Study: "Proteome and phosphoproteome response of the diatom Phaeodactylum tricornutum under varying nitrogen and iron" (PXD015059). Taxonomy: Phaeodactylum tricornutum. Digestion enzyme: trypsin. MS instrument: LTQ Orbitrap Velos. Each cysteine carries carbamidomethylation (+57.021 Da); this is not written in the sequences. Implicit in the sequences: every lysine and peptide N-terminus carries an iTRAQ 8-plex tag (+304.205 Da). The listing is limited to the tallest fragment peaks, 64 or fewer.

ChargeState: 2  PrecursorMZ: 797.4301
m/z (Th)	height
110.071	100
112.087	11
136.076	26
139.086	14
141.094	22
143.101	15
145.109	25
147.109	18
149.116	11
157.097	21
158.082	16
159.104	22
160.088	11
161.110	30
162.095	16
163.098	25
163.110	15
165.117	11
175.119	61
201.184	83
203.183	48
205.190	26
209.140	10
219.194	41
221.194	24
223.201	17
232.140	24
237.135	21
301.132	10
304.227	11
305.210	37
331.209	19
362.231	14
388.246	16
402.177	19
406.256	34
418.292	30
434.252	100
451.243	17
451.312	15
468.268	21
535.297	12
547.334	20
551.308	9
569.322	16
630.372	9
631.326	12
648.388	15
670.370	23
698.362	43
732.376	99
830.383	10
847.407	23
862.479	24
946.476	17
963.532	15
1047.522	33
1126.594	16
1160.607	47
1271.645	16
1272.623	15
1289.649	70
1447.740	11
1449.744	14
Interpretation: ELTVDTYHVGR [0.99]
Modifications: only the fixed ones
Cleavages seen: 10 of 10
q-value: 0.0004
Observed mass: 1592.846 Da
Assigned peaks: 175.119: y1, 232.140: y2, 331.209: y3, 468.268: y4, 631.326: y5, 732.376: y6, 847.407: y7, 946.476: y8, 1047.522: y9, 1160.607: y10, 434.252: b1, 547.334: b2, 648.388: b3, 862.479: b5, 963.532: b6, 1126.594: b7, 451.243: y4-NH3, 830.383: y7-NH3, 630.372: b3-H2O, 406.256: a1, 157.097: VG internal, 209.140: HV-CO internal, 237.135: HV internal, 301.132: YH internal, 402.177: TYH internal, 110.071: immonium H, 112.087: immonium R-NH3, 136.076: immonium Y, 305.210: intact tag